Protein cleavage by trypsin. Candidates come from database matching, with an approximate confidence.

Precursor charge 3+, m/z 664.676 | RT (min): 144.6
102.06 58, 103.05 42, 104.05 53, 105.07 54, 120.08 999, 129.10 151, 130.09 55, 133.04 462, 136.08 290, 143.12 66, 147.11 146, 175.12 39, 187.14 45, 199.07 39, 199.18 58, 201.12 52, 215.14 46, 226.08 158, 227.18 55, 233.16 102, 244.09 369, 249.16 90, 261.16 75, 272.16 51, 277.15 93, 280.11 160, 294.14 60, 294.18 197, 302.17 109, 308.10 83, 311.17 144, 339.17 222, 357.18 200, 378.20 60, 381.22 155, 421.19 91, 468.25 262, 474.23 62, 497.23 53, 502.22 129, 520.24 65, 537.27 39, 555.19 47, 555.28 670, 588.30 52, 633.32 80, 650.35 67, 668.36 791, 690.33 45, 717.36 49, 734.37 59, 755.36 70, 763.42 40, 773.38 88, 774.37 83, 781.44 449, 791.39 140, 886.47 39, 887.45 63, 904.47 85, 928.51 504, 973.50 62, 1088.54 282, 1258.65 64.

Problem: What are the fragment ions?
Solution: 102.06 a(1), 120.08 Imm-F, 129.10 y(1)-H2O, 130.09 y(1)-NH3, 133.04 Imm-C(cam), 136.08 Imm-Y, 147.11 y(1), 187.14 internal LT-CO, 199.18 internal LL-CO, 201.12 internal LS, 215.14 internal LT, 226.08 b(2)-H2O, 227.18 internal LL, 233.16 internal FL-CO, 244.09 b(2), 261.16 internal FL, 272.16 internal LTG, 277.15 y(2)-NH3, 280.11 internal C[+57.0215]F-CO, 294.18 y(2), 308.10 internal C[+57.0215]F, 339.17 b(3)-H2O, 357.18 b(3), 378.20 internal YLT, 381.22 y(3), 421.19 internal LC[+57.0215]F, 468.25 y(4), 502.22 b(4)-H2O, 520.24 b(4), 537.27 y(5)-H2O, 555.28 y(5), 650.35 y(6)-H2O, 668.36 y(6), 734.37 b(6), 773.38 b(7)-H2O, 781.44 y(7), 791.39 b(7), 886.47 b(8)-H2O, 887.45 b(8)-NH3, 904.47 b(8), 928.51 y(8), 1088.54 y(9), 1258.65 y(11)

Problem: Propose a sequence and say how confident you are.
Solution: {"ENIYLTGLC[+57.0215]FLLSSSFK": "high"}

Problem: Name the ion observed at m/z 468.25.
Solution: The peak at m/z 468.25 is y(4): the last 4 residues (SSFK), charge 1+.